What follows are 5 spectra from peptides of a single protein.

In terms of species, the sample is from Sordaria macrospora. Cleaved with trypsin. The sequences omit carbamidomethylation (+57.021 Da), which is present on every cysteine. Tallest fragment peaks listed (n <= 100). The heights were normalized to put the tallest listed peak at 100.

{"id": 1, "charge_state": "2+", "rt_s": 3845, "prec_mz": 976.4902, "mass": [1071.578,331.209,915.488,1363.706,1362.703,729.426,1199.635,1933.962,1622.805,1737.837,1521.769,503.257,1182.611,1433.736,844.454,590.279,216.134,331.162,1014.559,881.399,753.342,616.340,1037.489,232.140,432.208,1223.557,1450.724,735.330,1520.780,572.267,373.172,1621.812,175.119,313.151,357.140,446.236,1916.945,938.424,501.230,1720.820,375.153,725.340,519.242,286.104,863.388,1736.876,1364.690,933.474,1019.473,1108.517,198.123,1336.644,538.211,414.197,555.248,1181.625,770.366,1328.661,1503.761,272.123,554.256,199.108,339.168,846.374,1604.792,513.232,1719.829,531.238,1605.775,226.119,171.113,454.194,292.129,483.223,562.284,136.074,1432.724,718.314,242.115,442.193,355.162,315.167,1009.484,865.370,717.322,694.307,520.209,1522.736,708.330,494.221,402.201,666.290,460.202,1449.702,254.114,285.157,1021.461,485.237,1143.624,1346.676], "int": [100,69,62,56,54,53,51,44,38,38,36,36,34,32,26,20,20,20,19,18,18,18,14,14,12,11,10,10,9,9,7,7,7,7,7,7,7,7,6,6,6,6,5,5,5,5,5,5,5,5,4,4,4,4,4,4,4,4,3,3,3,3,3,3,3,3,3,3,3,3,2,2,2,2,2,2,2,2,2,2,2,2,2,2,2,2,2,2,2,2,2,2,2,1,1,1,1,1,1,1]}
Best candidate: SKDTSAYQGVADLLGDVGR - secure
Fragment ions:
imm(Y) 136.074
int. VA 171.113
y1 175.119
b2-H2O 198.123
b2-NH3 199.108
b2 216.134
y2 232.140
int. GDV 272.123
int. QGV 285.157
int. YQ 292.129
b3-H2O 313.151
b3 331.162
y3 331.209
int. DTSA 375.153
b4-H2O 414.197
b4 432.208
y4 446.236
b5-H2O 501.230
y5 503.257
b5 519.242
a6 562.284
b6-H2O 572.267
b6 590.279
y6 616.340
y7 729.426
b7-H2O 735.330
b7 753.342
y8 844.454
b8-H2O 863.388
b8 881.399
y9 915.488
b9 938.424
y10 1014.559
b10-H2O 1019.473
b10 1037.489
y11 1071.578
b11 1108.517
y12-H2O 1181.625
y12-NH3 1182.611
y12 1199.635
b12 1223.557
b13 1336.644
y13 1362.703
y13 iso1 1363.706
y14 1433.736
y15-NH3 1503.761
y15 1520.780
y16-NH3 1604.792
y16 1621.812
y17-NH3 1719.829
b17 1720.820

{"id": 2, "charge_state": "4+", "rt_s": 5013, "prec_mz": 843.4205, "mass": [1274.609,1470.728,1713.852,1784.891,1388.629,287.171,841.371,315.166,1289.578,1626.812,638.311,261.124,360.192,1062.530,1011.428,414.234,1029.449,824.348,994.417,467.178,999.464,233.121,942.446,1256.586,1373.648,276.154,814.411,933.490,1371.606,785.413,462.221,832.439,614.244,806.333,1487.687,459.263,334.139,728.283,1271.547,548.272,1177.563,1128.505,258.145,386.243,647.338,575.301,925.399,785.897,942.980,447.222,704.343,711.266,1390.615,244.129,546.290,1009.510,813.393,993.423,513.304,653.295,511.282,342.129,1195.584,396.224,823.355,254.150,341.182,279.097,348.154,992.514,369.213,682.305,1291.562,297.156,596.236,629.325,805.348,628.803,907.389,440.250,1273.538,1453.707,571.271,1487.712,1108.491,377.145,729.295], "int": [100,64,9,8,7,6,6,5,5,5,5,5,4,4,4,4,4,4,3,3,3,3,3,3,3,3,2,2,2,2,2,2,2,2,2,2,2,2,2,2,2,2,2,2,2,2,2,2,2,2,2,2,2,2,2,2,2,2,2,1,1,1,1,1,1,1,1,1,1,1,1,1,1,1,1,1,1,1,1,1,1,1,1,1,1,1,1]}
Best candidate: STYDFNITSPYVVVASGVPVPDETKELGEEK - secure
Fragment ions:
int. SGV 244.129
int. GVP 254.150
y2-H2O 258.145
int. PY 261.124
y2 276.154
int. YD 279.097
int. VASG 315.166
b3-H2O 334.139
int. SGVP 341.182
int. PDE 342.129
int. SPY 348.154
int. PYV 360.192
int. DFN 377.145
int. SPYV 447.222
int. PYVV 459.263
y4 462.221
b4 467.178
int. PDETK 571.271
y5 575.301
b5-H2O 596.236
b5 614.244
y11-H2O^2 628.803
y6 704.343
b6-NH3 711.266
b6 728.283
y14^2 785.413
b7-H2O 823.355
b7-NH3 824.348
y7 832.439
b7 841.371
b8-NH3 925.399
y8 933.490
b9-H2O 1011.428
b9 1029.449
y9 1062.530
b10-H2O 1108.491
y10 1177.563
y11-H2O 1256.586
b11-H2O 1271.547
y11 1274.609
b11 1289.578
b12-NH3 1371.606
b12 1388.629
y13-NH3 1453.707
y13 1470.728
b13 1487.712
y15 1626.812
y16 1713.852
y17 1784.891

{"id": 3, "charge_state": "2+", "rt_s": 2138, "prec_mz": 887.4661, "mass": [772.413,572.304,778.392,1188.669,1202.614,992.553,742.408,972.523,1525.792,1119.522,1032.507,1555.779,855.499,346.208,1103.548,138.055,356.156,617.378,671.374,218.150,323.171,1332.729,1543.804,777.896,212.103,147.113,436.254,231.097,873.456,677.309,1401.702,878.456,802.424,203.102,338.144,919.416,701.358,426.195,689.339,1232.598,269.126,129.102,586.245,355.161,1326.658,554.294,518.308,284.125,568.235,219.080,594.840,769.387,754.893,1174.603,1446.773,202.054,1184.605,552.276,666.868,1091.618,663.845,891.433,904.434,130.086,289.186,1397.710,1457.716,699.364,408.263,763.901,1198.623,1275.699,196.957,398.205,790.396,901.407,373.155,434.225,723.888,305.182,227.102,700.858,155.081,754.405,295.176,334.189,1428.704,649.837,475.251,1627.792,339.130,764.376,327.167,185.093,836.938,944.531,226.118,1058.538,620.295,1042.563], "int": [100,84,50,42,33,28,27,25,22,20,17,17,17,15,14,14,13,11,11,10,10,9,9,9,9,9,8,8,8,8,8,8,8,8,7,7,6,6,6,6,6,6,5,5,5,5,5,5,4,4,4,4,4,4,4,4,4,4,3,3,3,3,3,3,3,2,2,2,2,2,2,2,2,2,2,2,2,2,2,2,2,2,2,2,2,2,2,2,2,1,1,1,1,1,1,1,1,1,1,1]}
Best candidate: TEPNGSPVHIAVPEGAAK - probable
Fragment ions:
y1-H2O 129.102
y1-NH3 130.086
y1 147.113
int. SP 185.093
a2 203.102
int. PN 212.103
y2 218.150
int. EP 227.102
b2 231.097
int. PNG 269.126
int. PEG 284.125
y3 289.186
int. PVH 334.189
y4 346.208
int. PEGA 355.161
int. PNGS 356.156
int. PEGAA 426.195
y5 475.251
int. PVHIA 518.308
b11^2 552.276
y6-H2O 554.294
b6-H2O 568.235
y6 572.304
b6 586.245
y12^2 594.840
int. PVHIAV 617.378
y14^2 666.868
y7 671.374
y15^2 723.888
y8 742.408
y16-NH3^2 763.901
y16^2 772.413
y17^2 836.938
y9 855.499
precursor-H2O^2 878.456
a9 891.433
b9-H2O 901.407
b9 919.416
y10 992.553
b10 1032.507
y11 1091.618
b11 1103.548
b12-H2O 1184.605
y12 1188.669
b12 1202.614
y13 1275.699
y14 1332.729
b14 1428.704
y15 1446.773
y16-H2O 1525.792
y16 1543.804
b17 1627.792
Likely interfering peptide: AM[+15.9949]PGPAISQNIGGEEGTK, 2+, precursor 886.93. Ions: b2 219.080, y3 305.182, b4 373.155, y4 434.225, y7 677.309, y8 790.396, y9 904.434, y11 1119.522, y15 1457.716

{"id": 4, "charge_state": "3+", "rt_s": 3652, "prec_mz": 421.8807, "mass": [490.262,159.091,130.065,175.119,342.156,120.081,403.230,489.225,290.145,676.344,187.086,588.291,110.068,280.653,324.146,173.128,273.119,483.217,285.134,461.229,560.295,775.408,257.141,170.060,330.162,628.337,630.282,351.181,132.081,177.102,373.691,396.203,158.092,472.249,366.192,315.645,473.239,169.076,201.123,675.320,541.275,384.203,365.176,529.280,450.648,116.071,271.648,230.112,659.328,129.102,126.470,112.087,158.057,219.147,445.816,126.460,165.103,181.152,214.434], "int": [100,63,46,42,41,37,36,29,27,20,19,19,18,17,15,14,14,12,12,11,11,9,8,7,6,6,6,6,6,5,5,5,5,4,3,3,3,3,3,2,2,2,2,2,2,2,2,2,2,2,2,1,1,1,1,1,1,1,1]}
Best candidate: GFHFVWSLDR - secure
Fragment ions:
imm(R-NH3) 112.087
imm(F) 120.081
y1-NH3 158.092
imm(W) 159.091
int. SL-CO 173.128
y1 175.119
a2 177.102
b2-H2O 187.086
int. SL 201.123
int. FH-CO 257.141
y2-NH3 273.119
int. FH 285.134
y2 290.145
b3-H2O 324.146
y5-NH3^2 330.162
b3 342.156
int. HFV 384.203
y3 403.230
a4 461.229
y4-H2O 472.249
y4-NH3 473.239
b4 489.225
y4 490.262
a5 560.295
b5 588.291
y5 676.344
y6 775.408

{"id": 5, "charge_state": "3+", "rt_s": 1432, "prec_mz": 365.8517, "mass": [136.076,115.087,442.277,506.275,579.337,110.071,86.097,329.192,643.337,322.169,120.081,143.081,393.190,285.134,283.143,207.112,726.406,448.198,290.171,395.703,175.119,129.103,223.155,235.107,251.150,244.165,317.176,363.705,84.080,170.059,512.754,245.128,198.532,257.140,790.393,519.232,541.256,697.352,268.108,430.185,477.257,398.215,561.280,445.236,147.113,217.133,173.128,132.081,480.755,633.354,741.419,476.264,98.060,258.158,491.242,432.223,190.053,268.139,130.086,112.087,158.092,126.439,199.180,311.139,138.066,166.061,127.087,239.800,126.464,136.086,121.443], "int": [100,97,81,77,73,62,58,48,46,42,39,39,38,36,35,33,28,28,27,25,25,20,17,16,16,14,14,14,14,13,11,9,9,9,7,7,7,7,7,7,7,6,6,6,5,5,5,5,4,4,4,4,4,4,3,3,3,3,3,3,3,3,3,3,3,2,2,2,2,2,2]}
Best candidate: AAYFHIAM[+15.9949]R - secure
Fragment ions:
imm(L/I) 86.097
imm(H) 110.071
imm(R-NH3) 112.087
a2 115.087
imm(F) 120.081
imm(Y) 136.076
b2 143.081
y1-NH3 158.092
y1 175.119
int. AY-CO 207.112
int. HI-CO 223.155
int. AY 235.107
y4-NH3^2 245.128
int. HI 251.150
int. FH-CO 257.140
int. YF-CO 283.143
int. FH 285.134
y5-CH4SO^2 290.171
int. YF 311.139
y5^2 322.169
y3-CH4SO 329.192
y6-CH4SO^2 363.705
y3 393.190
y6^2 395.703
int. FHI 398.215
y4-CH4SO 442.277
int. YFH 448.198
y8-CH4SO^2 480.755
y4 506.275
y8^2 512.754
int. AYFH 519.232
int. YFHI 561.280
y5-CH4SO 579.337
y5 643.337
y6-CH4SO 726.406
y6 790.393

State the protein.
Leukotriene A(4) hydrolase (SMACR_06601, A0A8S9A0U2).

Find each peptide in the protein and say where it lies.
TEPNGSPVHIAVPEGAAK (137-154), STYDFNITSPYVVVASGVPVPDETKELGEEK (212-242), GFHFVWSLDR (443-452), AAYFHIAMR (593-601), SKDTSAYQGVADLLGDVGR (602-620).

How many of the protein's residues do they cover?
13% of the sequence (87 out of 666 residues).